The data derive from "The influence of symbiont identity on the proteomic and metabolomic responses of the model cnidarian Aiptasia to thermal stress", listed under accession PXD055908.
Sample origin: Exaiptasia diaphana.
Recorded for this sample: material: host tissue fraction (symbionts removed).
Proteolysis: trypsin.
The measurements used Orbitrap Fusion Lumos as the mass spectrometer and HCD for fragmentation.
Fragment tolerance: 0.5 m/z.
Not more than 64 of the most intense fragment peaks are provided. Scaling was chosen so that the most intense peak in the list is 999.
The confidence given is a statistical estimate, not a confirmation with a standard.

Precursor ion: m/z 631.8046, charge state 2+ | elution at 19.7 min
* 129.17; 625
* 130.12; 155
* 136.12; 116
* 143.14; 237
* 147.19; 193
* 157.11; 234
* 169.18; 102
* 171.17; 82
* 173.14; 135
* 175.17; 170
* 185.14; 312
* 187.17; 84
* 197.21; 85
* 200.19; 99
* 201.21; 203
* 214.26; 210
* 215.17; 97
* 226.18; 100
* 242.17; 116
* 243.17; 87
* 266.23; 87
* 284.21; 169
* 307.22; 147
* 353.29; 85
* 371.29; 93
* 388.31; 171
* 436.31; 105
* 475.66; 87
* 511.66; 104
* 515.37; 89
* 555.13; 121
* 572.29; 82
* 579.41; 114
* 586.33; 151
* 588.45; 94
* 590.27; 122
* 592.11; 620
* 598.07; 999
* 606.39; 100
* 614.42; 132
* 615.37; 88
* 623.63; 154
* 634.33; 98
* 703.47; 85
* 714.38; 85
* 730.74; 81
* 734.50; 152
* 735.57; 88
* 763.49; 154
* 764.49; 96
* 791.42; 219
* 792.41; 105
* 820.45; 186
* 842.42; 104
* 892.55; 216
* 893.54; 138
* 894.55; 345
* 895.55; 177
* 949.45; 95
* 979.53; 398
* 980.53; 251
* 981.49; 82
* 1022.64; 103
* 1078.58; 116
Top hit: SPVSTGGAGLEC[+57.0215]K (prob. 99%)
Modifications: carbamidomethylation on C12
Chemical formula: C51H87N15O20S
Theoretical neutral mass: 1261.5973 Da
Precursor mass error: -2.1 ppm
Share of listed intensity explained: 39%
Backbone bonds with an ion: 11 of 12
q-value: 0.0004
Protein match: Anoctamin (A0A913WZQ3)
Position in protein: 43-55
Species: Exaiptasia diaphana
Fragment assignments: 129.17 is y1-H2O; 147.19 is y1; 157.11 is a2; 185.14 is b2; 266.23 is b3-H2O; 284.21 is b3; 307.22 is y2; 353.29 is b4-H2O; 371.29 is b4; 436.31 is y3; 586.33 is b7; 588.45 is y12^2 or y5-H2O; 606.39 is y5; 714.38 is b9; 734.50 is y7; 735.57 is y7 iso1; 791.42 is y8; 792.41 is y8 iso1; 892.55 is y9; 893.54 is y9 iso1; 979.53 is y10; 980.53 is y10 iso1; 1078.58 is y11